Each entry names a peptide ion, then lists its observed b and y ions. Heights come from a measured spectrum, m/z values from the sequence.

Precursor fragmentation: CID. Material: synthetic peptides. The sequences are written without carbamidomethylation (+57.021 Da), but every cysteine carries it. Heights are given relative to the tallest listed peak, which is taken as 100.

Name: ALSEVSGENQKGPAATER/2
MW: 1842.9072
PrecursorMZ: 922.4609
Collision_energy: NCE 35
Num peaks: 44
272.16 1 b(3)
304.16 2 y(2)
401.20 3 b(4)
405.21 8 y(3)
476.25 10 y(4)
479.26 1 y(9)++
500.27 3 b(5)
536.28 2 y(10)++
547.28 2 y(5)
572.29 1 b(11)++
587.30 2 b(6)
600.80 1 b(12)++
600.80 1 y(11)++
629.31 5 y(12)++
644.33 32 b(7)
644.34 32 y(6)
649.32 1 b(13)++
672.83 14 y(13)++
701.36 100 y(7)
720.36 1 b(15)++
722.36 22 y(14)++
773.37 5 b(8)
786.88 8 y(15)++
829.45 22 y(8)
830.40 42 y(16)++
835.41 1 b(17)++
886.94 3 y(17)++
887.41 7 b(9)
957.51 12 y(9)
1015.47 9 b(10)
1071.55 25 y(10)
1143.56 8 b(11)
1200.59 17 b(12)
1200.60 17 y(11)
1257.62 24 y(12)
1297.64 1 b(13)
1344.65 34 y(13)
1368.68 3 b(14)
1439.71 4 b(15)
1443.72 5 y(14)
1540.76 1 b(16)
1572.76 1 y(15)
1659.79 1 y(16)
1669.80 4 b(17)

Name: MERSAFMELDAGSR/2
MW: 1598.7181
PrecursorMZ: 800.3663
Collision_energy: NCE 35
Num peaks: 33
261.09 3 b(2)
262.15 1 y(2)
319.17 1 y(3)
374.19 2 y(7)++
390.21 74 y(4)
417.19 5 b(3)
427.19 1 b(7)++
491.71 2 b(8)++
504.22 3 b(4)
505.24 8 y(5)
513.24 7 y(9)++
548.25 2 b(9)++
575.26 2 b(5)
592.27 2 y(11)++
618.32 22 y(6)
641.28 2 b(11)++
670.32 33 y(12)++
713.31 3 b(13)++
722.33 7 b(6)
734.85 4 y(13)++
747.36 14 y(7)
853.37 7 b(7)
878.40 11 y(8)
982.41 19 b(8)
1025.47 10 y(9)
1095.50 7 b(9)
1096.51 9 y(10)
1183.54 15 y(11)
1210.52 100 b(10)
1281.56 3 b(11)
1338.58 3 b(12)
1339.64 2 y(12)
1425.61 7 b(13)

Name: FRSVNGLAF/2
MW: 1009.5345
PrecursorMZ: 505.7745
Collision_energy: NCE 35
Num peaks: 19
166.09 42 y(1)
237.12 44 y(2)
302.66 1 b(5)++
304.18 4 b(2)
331.17 1 b(6)++
350.21 2 y(3)
387.72 7 b(7)++
391.21 1 b(3)
407.23 4 y(4)
423.24 67 b(8)++
490.28 7 b(4)
521.27 2 y(5)
604.32 8 b(5)
620.34 1 y(6)
661.34 3 b(6)
707.37 4 y(7)
774.43 81 b(7)
845.46 100 b(8)
863.47 1 y(8)

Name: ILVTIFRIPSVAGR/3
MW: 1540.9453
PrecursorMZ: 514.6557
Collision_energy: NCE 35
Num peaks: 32
175.12 1 y(1)
227.18 29 b(2)
232.14 1 y(2)
245.14 1 y(5)++
293.67 19 y(6)++
303.18 1 y(3)
326.24 10 b(3)
350.21 1 y(7)++
402.25 2 y(4)
422.28 15 b(7)++
427.29 7 b(4)
428.26 9 y(8)++
478.82 15 b(8)++
489.28 6 y(5)
501.80 46 y(9)++
527.34 1 b(9)++
540.38 12 b(5)
558.34 13 y(10)++
570.86 1 b(10)++
586.33 25 y(6)
608.86 44 y(11)++
620.39 1 b(11)++
655.91 1 b(12)++
658.40 100 y(12)++
687.44 1 b(6)
699.41 2 y(7)
714.94 10 y(13)++
843.55 3 b(7)
855.52 1 y(8)
956.63 6 b(8)
1115.67 1 y(10)
1140.71 1 b(10)

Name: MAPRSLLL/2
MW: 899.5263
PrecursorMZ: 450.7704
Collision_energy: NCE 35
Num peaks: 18
132.10 4 y(1)
203.08 28 b(2)
245.19 12 y(2)
272.14 1 b(5)++
300.14 1 b(3)
301.21 1 y(5)++
328.68 2 b(6)++
349.73 84 y(6)++
358.27 1 y(3)
385.22 37 b(7)++
385.25 37 y(7)++
456.24 1 b(4)
543.27 1 b(5)
601.40 2 y(5)
656.35 19 b(6)
698.46 100 y(6)
769.44 43 b(7)
769.49 43 y(7)

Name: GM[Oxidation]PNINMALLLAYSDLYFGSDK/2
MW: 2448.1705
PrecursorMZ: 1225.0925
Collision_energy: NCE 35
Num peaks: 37
349.17 1 y(3)
406.19 6 y(4)
416.16 19 b(4)
529.24 5 b(5)
553.26 19 y(5)
633.29 2 y(11)++
643.29 3 b(6)
716.33 16 y(6)
746.37 2 y(13)++
774.33 2 b(7)
829.41 16 y(7)
838.43 2 y(15)++
845.36 5 b(8)
903.95 2 y(16)++
944.44 19 y(8)
958.45 11 b(9)
1017.52 23 y(18)++
1031.47 51 y(9)
1071.53 22 b(10)
1074.54 4 y(19)++
1123.06 34 y(20)++
1184.62 37 b(11)
1194.53 99 y(10)
1196.58 5 y(21)++
1255.65 20 b(12)
1265.57 100 y(11)
1378.65 77 y(12)
1418.72 19 b(13)
1491.74 42 y(13)
1505.75 7 b(14)
1604.82 23 y(14)
1620.78 5 b(15)
1675.86 16 y(15)
1733.86 6 b(16)
1806.90 7 y(16)
1896.92 6 b(17)
1920.94 10 y(17)

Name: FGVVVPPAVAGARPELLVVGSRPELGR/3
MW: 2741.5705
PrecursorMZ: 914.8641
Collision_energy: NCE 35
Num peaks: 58
286.16 1 y(5)++
304.17 2 b(3)
345.22 1 y(3)
364.21 1 y(6)++
403.23 4 b(4)
407.73 1 y(7)++
436.24 1 y(8)++
474.27 2 y(4)
485.78 1 y(9)++
502.30 2 b(5)
535.31 1 y(10)++
571.32 1 y(5)
591.85 1 y(11)++
599.36 1 b(6)
611.36 1 b(13)++
648.39 1 y(12)++
696.41 1 b(7)
724.41 1 b(15)++
761.44 1 y(14)++
767.45 1 b(8)
780.95 7 b(16)++
837.49 1 b(17)++
839.49 1 y(15)++
871.47 2 y(8)
887.02 2 b(18)++
903.52 1 y(17)++
937.55 1 b(10)
939.04 1 y(18)++
965.07 1 b(20)++
970.54 1 y(9)
988.57 1 y(19)++
994.57 1 b(11)
1008.59 1 b(21)++
1024.09 1 y(20)++
1069.61 1 y(10)
1072.62 3 y(21)++
1086.64 1 b(22)++
1121.14 100 y(22)++
1135.16 1 b(23)++
1170.68 16 y(23)++
1182.70 1 y(11)
1199.68 3 b(24)++
1220.21 7 y(24)++
1221.71 2 b(13)
1256.23 1 b(25)++
1269.75 1 y(25)++
1284.74 3 b(26)++
1295.78 1 y(12)
1298.26 1 y(26)++
1318.76 1 b(14)
1424.82 1 y(13)
1447.81 1 b(15)
1521.87 1 y(14)
1560.89 1 b(16)
1677.98 1 y(15)
1773.04 1 b(18)
1872.11 1 b(19)
1929.13 1 b(20)